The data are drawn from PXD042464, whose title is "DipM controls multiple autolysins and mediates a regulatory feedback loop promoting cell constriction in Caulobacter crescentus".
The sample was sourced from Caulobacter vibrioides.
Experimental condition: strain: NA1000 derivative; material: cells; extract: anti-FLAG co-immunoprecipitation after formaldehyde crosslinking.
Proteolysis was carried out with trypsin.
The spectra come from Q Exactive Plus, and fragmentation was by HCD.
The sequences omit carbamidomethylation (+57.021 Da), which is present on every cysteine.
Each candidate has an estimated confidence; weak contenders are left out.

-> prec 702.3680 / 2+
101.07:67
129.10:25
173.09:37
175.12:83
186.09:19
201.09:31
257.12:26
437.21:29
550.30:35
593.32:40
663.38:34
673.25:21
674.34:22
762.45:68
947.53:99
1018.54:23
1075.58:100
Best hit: AEQGAGQVLLFDR (99%)
Formula: C61H98N18O20
Monoisotopic mass: 1402.7205 Da
Share of listed intensity explained: 88%
Backbone bonds with an ion: 8 of 12
Species: Caulobacter vibrioides
Measured neutral mass: 1402.721 Da
Fragment assignments:
mz,ion
175.12,y1
437.21,y3
550.30,y4
663.38,y5
762.45,y6
947.53,y8
1075.58,y10
201.09,b2
593.32,y11-H2O^2+
173.09,a2
186.09,internal QG
257.12,internal QGA
101.07,imm(Q)